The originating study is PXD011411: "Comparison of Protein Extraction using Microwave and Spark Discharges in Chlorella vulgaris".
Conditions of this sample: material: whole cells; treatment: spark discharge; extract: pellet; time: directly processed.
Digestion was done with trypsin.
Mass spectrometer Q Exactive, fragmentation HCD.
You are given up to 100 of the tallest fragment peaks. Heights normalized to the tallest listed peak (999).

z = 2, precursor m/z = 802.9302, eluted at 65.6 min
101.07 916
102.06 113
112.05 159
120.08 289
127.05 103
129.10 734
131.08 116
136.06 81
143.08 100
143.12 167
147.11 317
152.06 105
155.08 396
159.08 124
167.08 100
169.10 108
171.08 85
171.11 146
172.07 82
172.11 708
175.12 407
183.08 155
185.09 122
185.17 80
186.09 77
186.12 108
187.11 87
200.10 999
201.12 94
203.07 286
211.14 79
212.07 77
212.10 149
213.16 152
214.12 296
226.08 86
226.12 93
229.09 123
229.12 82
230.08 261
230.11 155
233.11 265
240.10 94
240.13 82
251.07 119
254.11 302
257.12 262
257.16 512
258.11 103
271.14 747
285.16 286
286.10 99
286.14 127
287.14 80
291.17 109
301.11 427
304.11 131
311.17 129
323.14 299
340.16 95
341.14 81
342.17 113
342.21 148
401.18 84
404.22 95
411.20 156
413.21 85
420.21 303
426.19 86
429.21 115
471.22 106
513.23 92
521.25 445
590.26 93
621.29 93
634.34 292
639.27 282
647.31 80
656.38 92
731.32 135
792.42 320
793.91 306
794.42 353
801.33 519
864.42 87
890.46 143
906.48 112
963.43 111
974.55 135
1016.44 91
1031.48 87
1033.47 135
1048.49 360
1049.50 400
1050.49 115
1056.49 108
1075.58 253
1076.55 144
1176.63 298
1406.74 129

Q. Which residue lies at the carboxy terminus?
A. It is lysine (K).

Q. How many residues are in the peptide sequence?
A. It contains 17 residues.

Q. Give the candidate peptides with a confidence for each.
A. QAASATTGGLLLTEGSK (confidence 0.99)

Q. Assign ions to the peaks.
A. b2 = 200.10 | a1 = 101.07 | b3 = 271.14 | y1-H2O = 129.10 | a2 = 172.11 | y5 = 521.25 | precursor-NH3++ = 794.42 | y1 = 147.11 | precursor-H2O++ = 793.91 | y4 = 420.21 | b3-NH3 = 254.11 | y12 = 1176.63 | y6 = 634.34 | y11 = 1075.58 | b5-H2O = 411.20 | b2-NH3 = 183.08 | internal AAS = 230.11 | internal AAS-H2O = 212.10 | y10 = 974.55 | b5 = 429.21 | imm. E = 102.06 | y3 = 291.17 | b4-H2O = 340.16 | b6-NH3 = 513.23 | b4-NH3 = 341.14

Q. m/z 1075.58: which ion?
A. That's y11 at m/z 1075.58, in other words the last 11 residues (TGGLLLTEGSK), charge 1+.

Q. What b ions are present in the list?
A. b2, b3 and b5.

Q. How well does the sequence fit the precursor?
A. Error in ppm: +2.6 (calculated m/z 802.9281).